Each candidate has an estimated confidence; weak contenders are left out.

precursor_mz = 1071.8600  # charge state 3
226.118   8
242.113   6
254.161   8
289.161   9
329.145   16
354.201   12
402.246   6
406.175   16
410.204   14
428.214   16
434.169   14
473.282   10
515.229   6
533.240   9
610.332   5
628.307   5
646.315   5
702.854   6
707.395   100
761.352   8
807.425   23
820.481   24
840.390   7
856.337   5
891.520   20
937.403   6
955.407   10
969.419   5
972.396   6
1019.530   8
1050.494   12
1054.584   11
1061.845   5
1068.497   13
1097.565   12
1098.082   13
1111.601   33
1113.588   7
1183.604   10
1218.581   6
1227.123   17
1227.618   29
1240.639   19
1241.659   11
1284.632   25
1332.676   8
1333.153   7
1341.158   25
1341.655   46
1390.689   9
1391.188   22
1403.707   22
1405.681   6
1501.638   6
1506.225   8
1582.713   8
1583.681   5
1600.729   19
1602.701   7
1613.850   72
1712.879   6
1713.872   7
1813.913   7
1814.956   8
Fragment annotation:
289.161  y2 +NR
402.246  y3 +I
473.282  y4 +A
610.332  y5 +H
707.395  y6 +P
354.201  y6++
820.481  y7 +L
891.520  y8 +A
1054.584  y9 +Y
1111.601  y10 +G
1240.639  y11 +E
1403.707  y12 +Y
1613.850  y14 +PI
807.425  y14++
1712.879  y15 +V
1019.530  y18++ +SHT
1097.565  y20++ +GV
1183.604  y22++ +GD
1227.123  y23++ +S
1284.632  y24++ +D
1341.158  y25++ +L
1390.689  y26++ +V
1506.225  y28++ +GC[+71.0371]
434.169  b4
533.240  b5 +V
646.315  b6 +L
761.352  b7 +D
1501.638  b15
1600.729  b16 +V
1218.581  y23-NH3++
1332.676  y25-NH3++
242.113  b3-H2O
515.229  b5-H2O
628.307  b6-H2O
1582.713  b16-H2O
840.390  b17-H2O++
406.175  a4
329.145  int(GDGV)
1227.618  y23++ isotope
1341.655  y25++ isotope
1391.188  y26++ isotope
1713.872  y15 isotope
Proposed peptide: TTGC[+71.0371]VLDSGDGVSHTVPIYEGYALPHAINR
Match probability: 0.75
Measured neutral mass: 3212.558 Da

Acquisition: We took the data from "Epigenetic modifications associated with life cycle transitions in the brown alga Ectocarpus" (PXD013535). Taxon: Ectocarpus siliculosus. Sample details: strain: Ec32; material: histones from isolated nuclei; extract: acid-extracted histones, SDS-PAGE gel band, protease digest. Digestion: trypsin. How were the spectra acquired? On Q Exactive HF-X, using HCD.